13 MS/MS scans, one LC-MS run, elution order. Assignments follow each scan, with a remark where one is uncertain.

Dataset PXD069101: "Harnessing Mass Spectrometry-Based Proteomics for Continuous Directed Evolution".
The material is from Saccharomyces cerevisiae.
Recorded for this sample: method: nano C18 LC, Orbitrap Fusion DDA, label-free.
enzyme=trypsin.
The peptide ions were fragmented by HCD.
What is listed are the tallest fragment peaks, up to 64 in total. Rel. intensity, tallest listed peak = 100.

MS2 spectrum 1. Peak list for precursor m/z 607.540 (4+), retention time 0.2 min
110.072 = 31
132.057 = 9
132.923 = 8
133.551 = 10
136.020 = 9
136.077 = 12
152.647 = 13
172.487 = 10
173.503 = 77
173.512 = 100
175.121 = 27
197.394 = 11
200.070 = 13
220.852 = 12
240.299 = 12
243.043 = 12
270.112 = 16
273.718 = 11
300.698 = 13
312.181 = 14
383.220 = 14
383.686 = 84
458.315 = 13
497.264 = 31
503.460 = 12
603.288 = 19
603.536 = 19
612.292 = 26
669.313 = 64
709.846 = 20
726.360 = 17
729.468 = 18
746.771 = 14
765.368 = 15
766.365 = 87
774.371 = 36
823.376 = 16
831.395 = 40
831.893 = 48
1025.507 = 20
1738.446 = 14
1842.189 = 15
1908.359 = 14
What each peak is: 175.121 -> y1; 312.181 -> y2; 383.220 -> y3; 497.264 -> y4; 612.292 -> y5; 669.313 -> y6; 766.365 -> y7; 383.686 -> y7^2+; 1025.507 -> b9; 709.846 -> b13^2+; 774.371 -> b14^2+; 831.395 -> b15^2+; 765.368 -> b14-H2O^2+; 603.288 -> precursor-NH3^4+; 270.112 -> int(PGD); 110.072 -> imm H; 603.536 -> precursor-NH3^4+ isotope; 831.893 -> b15^2+ isotope
Peptide: PSHFDTVQLHAGQENPGDNAHR
Confidence: 90%
Calculated monoisotopic mass: 2426.1112 Da
Intensity explained: 57%
Bond coverage: 10 of 21
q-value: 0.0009
Protein's organism: Saccharomyces cerevisiae

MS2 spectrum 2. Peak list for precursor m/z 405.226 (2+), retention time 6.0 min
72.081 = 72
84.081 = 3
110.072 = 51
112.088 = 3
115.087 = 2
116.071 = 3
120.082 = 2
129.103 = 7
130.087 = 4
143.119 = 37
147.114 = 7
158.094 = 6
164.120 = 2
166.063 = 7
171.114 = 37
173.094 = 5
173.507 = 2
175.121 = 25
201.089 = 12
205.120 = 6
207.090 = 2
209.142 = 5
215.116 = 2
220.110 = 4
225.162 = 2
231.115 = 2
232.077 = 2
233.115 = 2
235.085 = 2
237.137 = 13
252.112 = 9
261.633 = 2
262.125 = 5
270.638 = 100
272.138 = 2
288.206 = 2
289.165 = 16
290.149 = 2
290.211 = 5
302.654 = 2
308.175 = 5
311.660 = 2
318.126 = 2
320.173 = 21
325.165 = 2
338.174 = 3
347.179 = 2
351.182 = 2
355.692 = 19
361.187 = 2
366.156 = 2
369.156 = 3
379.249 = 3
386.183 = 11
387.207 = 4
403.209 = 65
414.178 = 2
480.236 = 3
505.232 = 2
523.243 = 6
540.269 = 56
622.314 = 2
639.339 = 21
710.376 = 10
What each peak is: 175.121 -> y1; 289.165 -> y3; 403.209 -> y4; 540.269 -> y5; 270.638 -> y5^2+; 639.339 -> y6; 320.173 -> y6^2+; 710.376 -> y7; 355.692 -> y7^2+; 171.114 -> b2; 158.094 -> y1-NH3; 215.116 -> y2-NH3; 272.138 -> y3-NH3; 386.183 -> y4-NH3; 523.243 -> y5-NH3; 262.125 -> y5-NH3^2+; 622.314 -> y6-NH3; 311.660 -> y6-NH3^2+; 347.179 -> y7-NH3^2+; 143.119 -> a2; 209.142 -> int(VH-CO); 237.137 -> int(VH); 252.112 -> int(HN); 308.175 -> int(AVH); 351.182 -> int(VHN); 366.156 -> int(HNGG); 72.081 -> imm V; 110.072 -> imm H; 112.088 -> imm R-NH3
Peptide: VAVHNGGR
Confidence: 99%
Calculated monoisotopic mass: 808.4304 Da
Intensity explained: 84%
Bond coverage: 6 of 7
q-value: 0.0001
Protein's organism: Saccharomyces cerevisiae

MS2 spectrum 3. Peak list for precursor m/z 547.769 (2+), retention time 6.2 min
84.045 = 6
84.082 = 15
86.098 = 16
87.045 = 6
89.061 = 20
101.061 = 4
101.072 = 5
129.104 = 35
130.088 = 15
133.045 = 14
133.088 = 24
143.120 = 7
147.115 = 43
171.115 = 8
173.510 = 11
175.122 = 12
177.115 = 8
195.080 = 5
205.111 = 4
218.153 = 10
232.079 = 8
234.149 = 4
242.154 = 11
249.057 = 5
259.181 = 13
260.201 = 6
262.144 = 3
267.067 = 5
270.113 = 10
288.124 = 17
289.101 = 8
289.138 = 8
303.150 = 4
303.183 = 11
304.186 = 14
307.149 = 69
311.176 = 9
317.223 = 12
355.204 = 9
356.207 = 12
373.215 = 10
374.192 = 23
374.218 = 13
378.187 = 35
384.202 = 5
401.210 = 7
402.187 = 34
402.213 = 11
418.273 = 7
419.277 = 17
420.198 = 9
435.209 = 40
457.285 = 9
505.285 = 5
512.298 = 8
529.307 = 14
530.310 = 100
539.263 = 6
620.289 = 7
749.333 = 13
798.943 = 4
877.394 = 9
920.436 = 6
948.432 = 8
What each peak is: 147.115 -> y1; 218.153 -> y2; 620.289 -> b5; 749.333 -> b6; 877.394 -> b7; 948.432 -> b8; 129.104 -> y1-H2O; 130.088 -> y1-NH3; 303.150 -> b2-NH3; 920.436 -> a8; 539.263 -> precursor-NH3^2+; 84.045 -> imm E-H2O; 84.082 -> imm K-NH3; 101.072 -> imm Q
Peptide: YRGNEEQAK
Confidence: 90%
Calculated monoisotopic mass: 1093.5152 Da
Intensity explained: 20%
Bond coverage: 4 of 8
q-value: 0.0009
Protein's organism: Saccharomyces cerevisiae

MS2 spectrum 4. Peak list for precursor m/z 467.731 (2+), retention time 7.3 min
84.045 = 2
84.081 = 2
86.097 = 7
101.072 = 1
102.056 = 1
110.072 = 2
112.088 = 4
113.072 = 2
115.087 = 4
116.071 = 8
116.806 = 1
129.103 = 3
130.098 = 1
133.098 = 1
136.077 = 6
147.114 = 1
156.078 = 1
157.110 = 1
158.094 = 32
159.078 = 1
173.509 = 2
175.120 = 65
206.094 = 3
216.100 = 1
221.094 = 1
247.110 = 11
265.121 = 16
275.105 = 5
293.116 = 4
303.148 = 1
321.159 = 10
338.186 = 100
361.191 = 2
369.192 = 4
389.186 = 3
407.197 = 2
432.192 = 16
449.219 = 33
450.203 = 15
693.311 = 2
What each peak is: 147.114 -> y1; 693.311 -> y6; 129.103 -> y1-H2O; 101.072 -> a2; 84.045 -> imm Q-NH3; 84.081 -> imm K-NH3; 86.097 -> imm L/I
Peptide: AGLTDDSQK
Confidence: 90%
Calculated monoisotopic mass: 933.4403 Da
Intensity explained: 5%
Bond coverage: 2 of 8
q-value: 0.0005
Protein's organism: Saccharomyces cerevisiae

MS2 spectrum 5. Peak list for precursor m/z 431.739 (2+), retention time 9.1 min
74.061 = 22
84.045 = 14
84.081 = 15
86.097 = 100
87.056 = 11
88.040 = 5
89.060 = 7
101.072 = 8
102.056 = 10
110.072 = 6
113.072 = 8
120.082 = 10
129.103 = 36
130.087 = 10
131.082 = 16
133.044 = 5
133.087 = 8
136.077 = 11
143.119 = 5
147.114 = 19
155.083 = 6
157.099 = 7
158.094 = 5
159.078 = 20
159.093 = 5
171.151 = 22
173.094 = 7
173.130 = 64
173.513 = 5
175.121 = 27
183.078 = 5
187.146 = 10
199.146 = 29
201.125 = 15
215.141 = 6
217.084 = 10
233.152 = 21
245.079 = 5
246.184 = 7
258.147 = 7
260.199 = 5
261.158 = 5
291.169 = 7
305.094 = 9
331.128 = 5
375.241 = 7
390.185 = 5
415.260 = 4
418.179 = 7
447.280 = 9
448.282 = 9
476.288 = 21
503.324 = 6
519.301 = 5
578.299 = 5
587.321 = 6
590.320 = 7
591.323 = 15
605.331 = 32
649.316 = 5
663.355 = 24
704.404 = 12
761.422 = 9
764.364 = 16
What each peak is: 175.121 -> y1; 375.241 -> y3; 476.288 -> y4; 605.331 -> y5; 704.404 -> y6; 761.422 -> y7; 159.078 -> b2; 258.147 -> b3; 158.094 -> y1-NH3; 587.321 -> y5-H2O; 74.061 -> a1; 131.082 -> a2; 84.045 -> imm E-H2O; 86.097 -> imm L/I; 102.056 -> imm E
Peptide: TGVETSLR
Confidence: 99%
Calculated monoisotopic mass: 861.4556 Da
Intensity explained: 36%
Bond coverage: 6 of 7
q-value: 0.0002
Protein's organism: Saccharomyces cerevisiae

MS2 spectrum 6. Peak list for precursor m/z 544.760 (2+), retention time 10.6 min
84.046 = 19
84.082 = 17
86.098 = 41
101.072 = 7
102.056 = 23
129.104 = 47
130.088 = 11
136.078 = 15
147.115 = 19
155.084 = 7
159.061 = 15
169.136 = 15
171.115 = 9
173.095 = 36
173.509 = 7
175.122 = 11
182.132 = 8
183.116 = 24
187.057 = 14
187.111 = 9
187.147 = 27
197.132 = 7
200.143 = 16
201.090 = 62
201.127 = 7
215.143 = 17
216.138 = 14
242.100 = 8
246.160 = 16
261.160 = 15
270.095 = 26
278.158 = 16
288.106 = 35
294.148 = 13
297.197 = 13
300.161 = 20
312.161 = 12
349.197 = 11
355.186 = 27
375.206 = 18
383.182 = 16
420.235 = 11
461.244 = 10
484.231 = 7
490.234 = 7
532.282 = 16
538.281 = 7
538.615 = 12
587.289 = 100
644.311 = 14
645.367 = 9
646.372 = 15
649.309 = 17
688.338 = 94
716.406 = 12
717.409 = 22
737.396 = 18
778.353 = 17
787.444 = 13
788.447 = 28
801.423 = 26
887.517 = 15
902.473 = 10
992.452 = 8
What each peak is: 147.115 -> y1; 294.148 -> y2; 201.090 -> b2; 130.088 -> y1-NH3; 484.231 -> y4-H2O; 173.095 -> a2; 84.046 -> imm E-H2O; 84.082 -> imm K-NH3; 102.056 -> imm E
Peptide: AEEEKHAM[+15.9949]K
Confidence: 85%
Also possible: something else, 15%
Calculated monoisotopic mass: 1087.4968 Da
Intensity explained: 17%
Bond coverage: 3 of 8
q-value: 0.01
Protein's organism: Saccharomyces cerevisiae

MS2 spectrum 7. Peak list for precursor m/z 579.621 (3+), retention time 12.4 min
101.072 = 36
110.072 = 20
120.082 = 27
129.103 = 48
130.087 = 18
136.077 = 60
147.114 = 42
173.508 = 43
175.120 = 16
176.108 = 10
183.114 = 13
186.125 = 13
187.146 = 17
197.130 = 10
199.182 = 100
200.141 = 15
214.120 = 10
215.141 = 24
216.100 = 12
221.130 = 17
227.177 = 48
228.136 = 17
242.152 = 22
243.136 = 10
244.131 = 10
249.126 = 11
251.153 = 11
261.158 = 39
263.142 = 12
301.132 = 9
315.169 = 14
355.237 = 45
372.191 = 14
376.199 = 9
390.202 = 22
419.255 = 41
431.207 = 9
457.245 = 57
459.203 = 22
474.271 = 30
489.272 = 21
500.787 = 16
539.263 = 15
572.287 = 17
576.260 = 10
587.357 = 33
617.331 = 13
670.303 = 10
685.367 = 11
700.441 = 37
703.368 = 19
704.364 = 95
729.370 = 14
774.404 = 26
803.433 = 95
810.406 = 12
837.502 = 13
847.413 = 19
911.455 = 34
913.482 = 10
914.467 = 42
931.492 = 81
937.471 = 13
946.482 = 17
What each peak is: 147.114 -> y1; 703.368 -> y6; 774.404 -> y7; 937.471 -> y8; 129.103 -> y1-H2O; 130.087 -> y1-NH3; 263.142 -> b5-H2O^2+; 101.072 -> imm Q; 136.077 -> imm Y
Peptide: VDKEAEQYAEQEGIK
Confidence: 90%
Calculated monoisotopic mass: 1735.8265 Da
Intensity explained: 16%
Bond coverage: 4 of 14
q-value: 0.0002
Protein's organism: Saccharomyces cerevisiae

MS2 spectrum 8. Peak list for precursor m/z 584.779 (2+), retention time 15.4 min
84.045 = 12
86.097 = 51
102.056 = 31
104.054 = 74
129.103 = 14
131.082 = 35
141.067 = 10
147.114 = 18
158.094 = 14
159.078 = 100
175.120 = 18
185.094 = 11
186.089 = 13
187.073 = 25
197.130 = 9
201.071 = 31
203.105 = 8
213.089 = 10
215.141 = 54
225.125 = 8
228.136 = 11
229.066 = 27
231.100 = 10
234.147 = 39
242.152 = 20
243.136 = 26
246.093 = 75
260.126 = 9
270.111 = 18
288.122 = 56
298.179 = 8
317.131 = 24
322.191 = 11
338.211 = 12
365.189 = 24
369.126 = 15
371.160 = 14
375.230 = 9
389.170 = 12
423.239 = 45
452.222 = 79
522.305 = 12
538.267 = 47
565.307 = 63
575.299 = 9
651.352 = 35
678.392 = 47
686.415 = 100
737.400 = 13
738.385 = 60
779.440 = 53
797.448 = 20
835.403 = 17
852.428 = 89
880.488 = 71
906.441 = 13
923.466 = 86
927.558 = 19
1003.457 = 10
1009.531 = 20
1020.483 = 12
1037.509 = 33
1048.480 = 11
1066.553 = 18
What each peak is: 175.120 -> y1; 322.191 -> y2; 423.239 -> y3; 538.267 -> y4; 651.352 -> y5; 738.385 -> y6; 852.428 -> y7; 923.466 -> y8; 1037.509 -> y9; 246.093 -> b2; 317.131 -> b3; 158.094 -> y1-NH3; 835.403 -> y7-NH3; 906.441 -> y8-NH3; 1020.483 -> y9-NH3; 229.066 -> b2-NH3; 86.097 -> imm L/I; 104.054 -> imm M
Peptide: MNANSLDTFR
Confidence: 99%
Calculated monoisotopic mass: 1167.5343 Da
Intensity explained: 37%
Bond coverage: 9 of 9
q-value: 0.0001
Protein's organism: Saccharomyces cerevisiae

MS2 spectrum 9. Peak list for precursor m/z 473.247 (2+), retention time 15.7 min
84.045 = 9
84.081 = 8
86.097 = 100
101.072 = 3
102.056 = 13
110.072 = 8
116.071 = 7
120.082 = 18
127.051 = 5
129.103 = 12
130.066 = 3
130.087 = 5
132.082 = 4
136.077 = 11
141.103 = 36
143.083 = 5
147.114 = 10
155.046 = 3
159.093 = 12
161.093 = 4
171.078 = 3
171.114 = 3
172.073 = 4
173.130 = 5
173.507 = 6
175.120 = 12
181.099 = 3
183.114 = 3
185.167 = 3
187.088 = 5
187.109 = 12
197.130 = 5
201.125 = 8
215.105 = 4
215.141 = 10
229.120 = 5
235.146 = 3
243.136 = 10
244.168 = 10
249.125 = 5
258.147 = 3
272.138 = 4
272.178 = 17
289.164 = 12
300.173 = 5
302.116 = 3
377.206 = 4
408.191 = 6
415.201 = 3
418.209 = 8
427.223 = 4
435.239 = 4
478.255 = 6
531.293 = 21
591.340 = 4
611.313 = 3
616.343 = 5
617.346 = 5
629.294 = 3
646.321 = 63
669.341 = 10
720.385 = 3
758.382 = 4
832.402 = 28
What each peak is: 175.120 -> y1; 289.164 -> y2; 418.209 -> y3; 531.293 -> y4; 646.321 -> y5; 832.402 -> y6; 300.173 -> b2; 415.201 -> b3; 272.138 -> y2-NH3; 629.294 -> y5-NH3; 408.191 -> y6-NH3^2+; 272.178 -> a2; 201.125 -> int(DI-CO); 215.141 -> int(IE-CO); 229.120 -> int(DI); 243.136 -> int(IE); 302.116 -> int(WD); 84.045 -> imm E-H2O; 86.097 -> imm L/I; 102.056 -> imm E; 159.093 -> imm W
Peptide: IWDIENR
Confidence: 99%
Calculated monoisotopic mass: 944.4716 Da
Intensity explained: 57%
Bond coverage: 6 of 6
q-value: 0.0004
Protein's organism: Saccharomyces cerevisiae

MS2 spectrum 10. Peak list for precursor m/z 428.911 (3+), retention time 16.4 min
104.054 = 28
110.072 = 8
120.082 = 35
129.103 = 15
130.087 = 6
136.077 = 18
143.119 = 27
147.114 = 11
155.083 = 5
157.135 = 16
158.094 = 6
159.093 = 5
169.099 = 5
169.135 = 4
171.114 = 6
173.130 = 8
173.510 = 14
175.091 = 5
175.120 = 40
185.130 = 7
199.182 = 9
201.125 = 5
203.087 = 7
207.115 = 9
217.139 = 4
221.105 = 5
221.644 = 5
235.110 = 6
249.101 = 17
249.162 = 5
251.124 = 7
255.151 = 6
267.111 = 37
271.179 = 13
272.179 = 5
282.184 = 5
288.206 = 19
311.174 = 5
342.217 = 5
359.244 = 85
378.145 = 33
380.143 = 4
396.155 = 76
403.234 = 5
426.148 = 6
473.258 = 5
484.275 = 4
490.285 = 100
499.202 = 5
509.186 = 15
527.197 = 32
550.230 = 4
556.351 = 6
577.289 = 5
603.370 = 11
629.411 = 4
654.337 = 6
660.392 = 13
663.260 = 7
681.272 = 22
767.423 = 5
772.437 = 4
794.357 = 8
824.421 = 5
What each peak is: 147.114 -> y1; 403.234 -> y4; 654.337 -> y6; 767.423 -> y7; 484.275 -> y9^2+; 171.114 -> b2; 129.103 -> y1-H2O; 130.087 -> y1-NH3; 143.119 -> a2; 110.072 -> imm H; 120.082 -> imm F
Peptide: AVFSLLNHAANK
Confidence: 90%
Calculated monoisotopic mass: 1283.6986 Da
Intensity explained: 14%
Bond coverage: 6 of 11
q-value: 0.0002
Protein's organism: Saccharomyces cerevisiae

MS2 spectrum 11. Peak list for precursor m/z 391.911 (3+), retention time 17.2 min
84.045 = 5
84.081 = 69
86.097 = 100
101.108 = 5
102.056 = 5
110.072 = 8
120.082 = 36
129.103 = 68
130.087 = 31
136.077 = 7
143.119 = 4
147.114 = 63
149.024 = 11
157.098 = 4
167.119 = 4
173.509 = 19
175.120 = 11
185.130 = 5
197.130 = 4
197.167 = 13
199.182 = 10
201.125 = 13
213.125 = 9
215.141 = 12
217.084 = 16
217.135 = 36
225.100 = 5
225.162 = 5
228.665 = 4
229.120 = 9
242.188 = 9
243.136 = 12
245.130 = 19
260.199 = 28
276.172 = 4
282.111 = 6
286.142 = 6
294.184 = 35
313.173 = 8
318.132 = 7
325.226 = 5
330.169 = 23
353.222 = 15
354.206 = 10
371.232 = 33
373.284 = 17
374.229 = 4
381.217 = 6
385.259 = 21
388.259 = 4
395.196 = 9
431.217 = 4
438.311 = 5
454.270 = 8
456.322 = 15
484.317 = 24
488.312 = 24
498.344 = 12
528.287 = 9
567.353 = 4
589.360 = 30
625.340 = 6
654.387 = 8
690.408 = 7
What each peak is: 147.114 -> y1; 260.199 -> y2; 373.284 -> y3; 488.312 -> y4; 589.360 -> y5; 690.408 -> y6; 242.188 -> b2; 371.232 -> b3; 484.317 -> b4; 129.103 -> y1-H2O; 130.087 -> y1-NH3; 225.162 -> b2-NH3; 353.222 -> b3-H2O; 354.206 -> b3-NH3; 567.353 -> b5-H2O; 101.108 -> a1; 456.322 -> a4; 318.132 -> int(TTD); 330.169 -> int(TDL); 431.217 -> int(ITTD); 84.045 -> imm E-H2O; 84.081 -> imm K-NH3; 86.097 -> imm L/I; 102.056 -> imm E
Peptide: KLEITTDLIK
Confidence: 99%
Calculated monoisotopic mass: 1172.7016 Da
Intensity explained: 59%
Bond coverage: 8 of 9
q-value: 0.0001
Protein's organism: Saccharomyces cerevisiae

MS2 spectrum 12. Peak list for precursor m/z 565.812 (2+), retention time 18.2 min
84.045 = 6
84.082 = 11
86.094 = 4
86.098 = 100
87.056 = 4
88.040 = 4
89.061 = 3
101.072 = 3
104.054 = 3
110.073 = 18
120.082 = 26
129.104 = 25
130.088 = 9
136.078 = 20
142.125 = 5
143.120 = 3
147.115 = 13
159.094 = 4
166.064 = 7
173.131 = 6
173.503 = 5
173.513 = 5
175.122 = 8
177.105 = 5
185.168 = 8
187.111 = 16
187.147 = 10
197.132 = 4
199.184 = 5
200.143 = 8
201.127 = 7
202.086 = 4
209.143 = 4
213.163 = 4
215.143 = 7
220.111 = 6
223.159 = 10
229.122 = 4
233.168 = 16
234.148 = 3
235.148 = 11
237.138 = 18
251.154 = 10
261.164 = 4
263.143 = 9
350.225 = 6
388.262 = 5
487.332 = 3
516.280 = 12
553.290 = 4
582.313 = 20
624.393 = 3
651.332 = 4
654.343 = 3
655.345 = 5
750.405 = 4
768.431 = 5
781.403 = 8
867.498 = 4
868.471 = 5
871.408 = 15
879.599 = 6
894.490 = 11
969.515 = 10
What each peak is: 147.115 -> y1; 553.290 -> y5; 781.403 -> y7; 894.490 -> y8; 516.280 -> y9^2+; 237.138 -> b2; 350.225 -> b3; 129.104 -> y1-H2O; 130.088 -> y1-NH3; 200.143 -> y2-H2O; 201.127 -> y2-NH3; 209.143 -> a2; 84.082 -> imm K-NH3; 86.098 -> imm L/I; 88.040 -> imm D; 104.054 -> imm M; 110.073 -> imm H; 120.082 -> imm F
Peptide: VHLIDFGMAK
Confidence: 70%
Also possible: something else, 30%
Another precursor seems to contribute: LTGNQHLVISNITDEHVAGIK (4+, m/z 565.56): 215.143 -> b2; 388.262 -> y4; 487.332 -> y5; 624.393 -> y6; 651.332 -> b6; 868.471 -> y8; 969.515 -> y9

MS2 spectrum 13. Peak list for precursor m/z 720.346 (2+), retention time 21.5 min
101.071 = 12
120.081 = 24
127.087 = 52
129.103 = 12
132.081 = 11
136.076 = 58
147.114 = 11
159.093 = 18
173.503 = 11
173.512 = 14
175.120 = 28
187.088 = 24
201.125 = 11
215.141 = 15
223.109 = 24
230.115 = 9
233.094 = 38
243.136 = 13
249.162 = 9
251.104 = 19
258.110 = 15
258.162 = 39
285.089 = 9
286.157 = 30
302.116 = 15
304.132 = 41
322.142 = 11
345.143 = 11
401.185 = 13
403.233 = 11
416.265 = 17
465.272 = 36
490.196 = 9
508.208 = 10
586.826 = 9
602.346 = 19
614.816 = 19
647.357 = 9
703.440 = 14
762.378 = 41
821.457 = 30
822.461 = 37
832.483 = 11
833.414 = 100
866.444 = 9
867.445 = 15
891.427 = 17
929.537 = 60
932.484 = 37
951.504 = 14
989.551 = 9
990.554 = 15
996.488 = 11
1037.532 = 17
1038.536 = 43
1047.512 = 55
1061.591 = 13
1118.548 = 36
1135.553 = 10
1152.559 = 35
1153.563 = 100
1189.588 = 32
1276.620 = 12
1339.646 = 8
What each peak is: 175.120 -> y1; 416.265 -> y4; 602.346 -> y5; 762.378 -> y6; 833.414 -> y7; 932.484 -> y8; 1047.512 -> y9; 1118.548 -> y10; 1189.588 -> y11; 1276.620 -> y12; 251.104 -> b2; 322.142 -> b3; 508.208 -> b5; 233.094 -> b2-H2O; 304.132 -> b3-H2O; 490.196 -> b5-H2O; 223.109 -> a2; 230.115 -> int(SAA); 258.110 -> int(AAD); 345.143 -> int(SAAD); 136.076 -> imm Y; 159.093 -> imm W
Peptide: YSAADVAC[+57.0215]WGALR
Confidence: 99%
Calculated monoisotopic mass: 1438.6663 Da
Intensity explained: 42%
Bond coverage: 10 of 12
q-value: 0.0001
Protein's organism: Saccharomyces cerevisiae